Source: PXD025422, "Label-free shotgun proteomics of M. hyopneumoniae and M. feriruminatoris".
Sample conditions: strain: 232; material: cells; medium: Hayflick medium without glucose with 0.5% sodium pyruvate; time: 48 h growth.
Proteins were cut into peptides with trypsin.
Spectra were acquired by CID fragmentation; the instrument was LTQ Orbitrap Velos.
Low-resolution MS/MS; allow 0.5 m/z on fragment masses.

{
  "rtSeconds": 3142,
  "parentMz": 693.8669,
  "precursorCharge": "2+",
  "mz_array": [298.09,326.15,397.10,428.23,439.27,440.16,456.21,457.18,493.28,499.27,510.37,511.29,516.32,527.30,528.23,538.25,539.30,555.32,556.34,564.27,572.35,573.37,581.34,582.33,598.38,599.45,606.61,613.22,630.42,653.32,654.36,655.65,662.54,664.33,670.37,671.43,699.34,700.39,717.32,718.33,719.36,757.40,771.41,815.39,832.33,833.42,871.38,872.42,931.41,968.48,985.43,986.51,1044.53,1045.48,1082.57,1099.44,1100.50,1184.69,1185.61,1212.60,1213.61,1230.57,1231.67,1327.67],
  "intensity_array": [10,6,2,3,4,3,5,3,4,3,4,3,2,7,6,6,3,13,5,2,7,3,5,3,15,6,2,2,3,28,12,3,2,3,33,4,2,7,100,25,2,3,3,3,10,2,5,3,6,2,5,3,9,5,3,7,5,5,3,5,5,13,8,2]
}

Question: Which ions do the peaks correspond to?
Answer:
y4: 516.32
y5 +N: 630.42
y6 +S: 717.32
y7 +D: 832.33
y8 +V: 931.41
y9 +L: 1044.53
y10 +W: 1230.57
b3 +RWL: 456.21
b4 +V: 555.32
b5 +D: 670.37
b6 +S: 757.40
b7 +N: 871.38
b8 +N: 985.43
b9 +N: 1099.44
y4-NH3: 499.27
y5-NH3: 613.22
y6-H2O: 699.34
y6-NH3: 700.39
y7-NH3: 815.39
b2-NH3: 326.15
b3-NH3: 439.27
b4-NH3: 538.25
b5-NH3: 653.32
b8-NH3: 968.48
a3: 428.23
a4: 527.30
b4-NH3 iso1: 539.30
b4 iso1: 556.34
b5-NH3 iso1: 654.36
b5 iso1: 671.43
y6 iso1: 718.33
y7 iso1: 833.42
b7 iso1: 872.42
b8 iso1: 986.51
y9 iso1: 1045.48
b9 iso1: 1100.50
y10 iso1: 1231.67

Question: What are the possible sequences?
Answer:
- RWLVDSNNNIR: confident, 99%